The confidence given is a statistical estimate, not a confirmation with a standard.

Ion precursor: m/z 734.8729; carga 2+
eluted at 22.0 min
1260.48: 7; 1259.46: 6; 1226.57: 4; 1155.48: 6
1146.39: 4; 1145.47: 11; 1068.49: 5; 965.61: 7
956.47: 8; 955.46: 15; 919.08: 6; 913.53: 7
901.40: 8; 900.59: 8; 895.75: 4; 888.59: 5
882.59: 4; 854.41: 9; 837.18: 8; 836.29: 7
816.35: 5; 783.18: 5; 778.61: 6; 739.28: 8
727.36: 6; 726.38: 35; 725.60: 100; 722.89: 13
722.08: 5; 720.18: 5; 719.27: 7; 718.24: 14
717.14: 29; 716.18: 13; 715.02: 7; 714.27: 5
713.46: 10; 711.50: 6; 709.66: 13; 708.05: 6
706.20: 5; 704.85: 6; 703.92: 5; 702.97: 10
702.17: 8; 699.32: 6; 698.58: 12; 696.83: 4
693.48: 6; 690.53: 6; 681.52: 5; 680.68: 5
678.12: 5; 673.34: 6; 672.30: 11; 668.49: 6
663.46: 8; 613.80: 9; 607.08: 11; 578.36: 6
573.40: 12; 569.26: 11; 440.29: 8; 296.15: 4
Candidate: ELASLTDAVEHQR 99%
PTMs: none
Error: -0.4 ppm
Explained intensity: 34%
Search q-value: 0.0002
Measured neutral mass: 1467.731 Da
Stretches of unproven order: E1-L2, H11-R13
Peak assignments:
1260.48: 7 "none"; 1259.46: 6 "none"; 1226.57: 4 "y11"; 1155.48: 6 "y10"
1146.39: 4 "none"; 1145.47: 11 "none"; 1068.49: 5 "y9"; 965.61: 7 "none"
956.47: 8 "y8 13C"; 955.46: 15 "y8"; 919.08: 6 "none"; 913.53: 7 "none"
901.40: 8 "none"; 900.59: 8 "b9"; 895.75: 4 "none"; 888.59: 5 "none"
882.59: 4 "b9-18"; 854.41: 9 "y7"; 837.18: 8 "none"; 836.29: 7 "none"
816.35: 5 "none"; 783.18: 5 "none"; 778.61: 6 "none"; 739.28: 8 "y6"
727.36: 6 "none"; 726.38: 35 "none"; 725.60: 100 "prec-18^2+"; 722.89: 13 "none"
722.08: 5 "none"; 720.18: 5 "none"; 719.27: 7 "none"; 718.24: 14 "none"
717.14: 29 "none"; 716.18: 13 "none"; 715.02: 7 "none"; 714.27: 5 "none"
713.46: 10 "none"; 711.50: 6 "none"; 709.66: 13 "none"; 708.05: 6 "none"
706.20: 5 "none"; 704.85: 6 "none"; 703.92: 5 "none"; 702.97: 10 "none"
702.17: 8 "none"; 699.32: 6 "none"; 698.58: 12 "none"; 696.83: 4 "none"
693.48: 6 "none"; 690.53: 6 "none"; 681.52: 5 "none"; 680.68: 5 "none"
678.12: 5 "none"; 673.34: 6 "none"; 672.30: 11 "none"; 668.49: 6 "y5"
663.46: 8 "none"; 613.80: 9 "y11^2+"; 607.08: 11 "none"; 578.36: 6 "y10^2+"
573.40: 12 "none"; 569.26: 11 "y4"; 440.29: 8 "y3"; 296.15: 4 "b3-18"

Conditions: The sample derives from Equus caballus. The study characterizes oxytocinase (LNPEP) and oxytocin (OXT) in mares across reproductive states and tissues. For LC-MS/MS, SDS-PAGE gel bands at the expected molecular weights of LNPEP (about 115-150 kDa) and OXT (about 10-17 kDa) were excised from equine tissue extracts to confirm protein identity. Digestion of the proteins employed trypsin. Note that the instrument was Orbitrap Fusion. The fragment scans are low resolution (about ±0.5 m/z).